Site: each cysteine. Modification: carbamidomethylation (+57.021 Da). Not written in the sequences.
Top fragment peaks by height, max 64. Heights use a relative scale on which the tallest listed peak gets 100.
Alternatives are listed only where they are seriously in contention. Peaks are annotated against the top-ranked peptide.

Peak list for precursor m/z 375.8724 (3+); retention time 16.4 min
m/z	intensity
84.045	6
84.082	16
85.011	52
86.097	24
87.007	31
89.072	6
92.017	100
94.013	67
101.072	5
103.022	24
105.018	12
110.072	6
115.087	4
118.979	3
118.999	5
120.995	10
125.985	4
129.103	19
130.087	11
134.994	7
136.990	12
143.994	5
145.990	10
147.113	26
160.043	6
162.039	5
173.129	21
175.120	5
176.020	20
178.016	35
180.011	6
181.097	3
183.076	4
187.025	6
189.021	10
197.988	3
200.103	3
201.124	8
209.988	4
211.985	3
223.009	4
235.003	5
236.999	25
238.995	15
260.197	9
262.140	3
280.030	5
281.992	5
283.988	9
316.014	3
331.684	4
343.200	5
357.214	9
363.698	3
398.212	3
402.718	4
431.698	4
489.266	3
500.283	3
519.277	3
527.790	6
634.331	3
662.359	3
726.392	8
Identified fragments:
84.045	Imm-Q-NH3
84.082	Imm-K-NH3
86.097	Imm-L/I
101.072	Imm-Q
110.072	Imm-H
129.103	y1-H2O
130.087	y1-NH3
147.113	y1
183.076	b2-NH3
200.103	b2
363.698	y6²⁺
398.212	y3
519.277	y9-NH3²⁺
527.790	y9²⁺
726.392	y6
Peptide call: AQTVSQINHK (confidence 0.90)
Modified residues: none
Chemical formula: C47H80N16O16
Calculated mass: 1124.5938 Da
Precursor error: +1.4 ppm
Explained intensity: 19%
Cleavages seen: 5 of 9
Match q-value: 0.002
Measured neutral mass: 1124.595 Da

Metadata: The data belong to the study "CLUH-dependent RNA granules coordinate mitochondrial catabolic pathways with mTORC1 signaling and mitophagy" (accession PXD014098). This one is from Mus musculus. Proteins extracted in 4% SDS, acetone precipitated, reduced/alkylated, LysC/trypsin digested, SDB-RPS StageTip desalted; Easy nLC 1000 with 50 cm C18 column, 240 min gradient, Q Exactive Plus DDA top10 HCD; MaxQuant LFQ. Proteins were subjected to digestion with trypsin. The fragments were produced by HCD.